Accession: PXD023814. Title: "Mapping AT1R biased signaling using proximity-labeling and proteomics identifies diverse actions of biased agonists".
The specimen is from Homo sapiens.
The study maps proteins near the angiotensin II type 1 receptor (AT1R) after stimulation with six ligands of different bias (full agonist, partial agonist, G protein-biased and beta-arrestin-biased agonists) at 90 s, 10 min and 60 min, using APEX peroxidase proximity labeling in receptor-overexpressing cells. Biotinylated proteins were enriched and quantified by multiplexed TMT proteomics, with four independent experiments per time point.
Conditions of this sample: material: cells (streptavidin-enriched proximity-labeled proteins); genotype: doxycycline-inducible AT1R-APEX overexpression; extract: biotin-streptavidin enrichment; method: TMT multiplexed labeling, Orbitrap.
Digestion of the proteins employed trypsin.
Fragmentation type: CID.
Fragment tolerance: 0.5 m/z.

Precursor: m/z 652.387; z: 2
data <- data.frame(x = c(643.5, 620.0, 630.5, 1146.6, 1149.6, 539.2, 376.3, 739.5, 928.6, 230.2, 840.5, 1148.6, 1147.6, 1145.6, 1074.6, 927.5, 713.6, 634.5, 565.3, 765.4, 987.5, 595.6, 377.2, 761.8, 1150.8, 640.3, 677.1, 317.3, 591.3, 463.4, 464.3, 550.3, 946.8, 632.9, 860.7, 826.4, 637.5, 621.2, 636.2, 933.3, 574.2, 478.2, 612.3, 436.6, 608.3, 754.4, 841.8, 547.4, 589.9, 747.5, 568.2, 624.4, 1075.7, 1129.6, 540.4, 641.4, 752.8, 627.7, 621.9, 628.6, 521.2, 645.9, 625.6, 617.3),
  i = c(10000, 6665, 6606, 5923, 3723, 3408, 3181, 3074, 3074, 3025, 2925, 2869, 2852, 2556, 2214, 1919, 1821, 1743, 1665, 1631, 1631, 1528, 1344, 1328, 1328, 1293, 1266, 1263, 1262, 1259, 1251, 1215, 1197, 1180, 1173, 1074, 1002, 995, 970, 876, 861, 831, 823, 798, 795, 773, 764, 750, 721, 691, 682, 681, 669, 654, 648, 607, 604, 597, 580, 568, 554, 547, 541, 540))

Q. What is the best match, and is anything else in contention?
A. (tmt)-FTLYSSK(tmt)
Probability: 90%
Other contenders: none found

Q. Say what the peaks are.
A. {"y(1) +K(tmt)": 376.3, "y(2) +S": 463.4, "y(3) +S": 550.3, "y(5) +LY": 826.4, "y(6) +T": 927.5, "b(1) +(tmt)-F": 377.2, "b(2) +T": 478.2, "b(3) +L": 591.3, "b(4) +Y": 754.4, "b(6) +SS": 928.6, "parent-H2O++": 643.5}

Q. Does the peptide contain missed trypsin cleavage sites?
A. Zero missed sites.

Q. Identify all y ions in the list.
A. y1, y2, y3, y5 and y6.

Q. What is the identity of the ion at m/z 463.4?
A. The ion y(2) accounts for m/z 463.4: the last 2 residues (SK), charge 1+.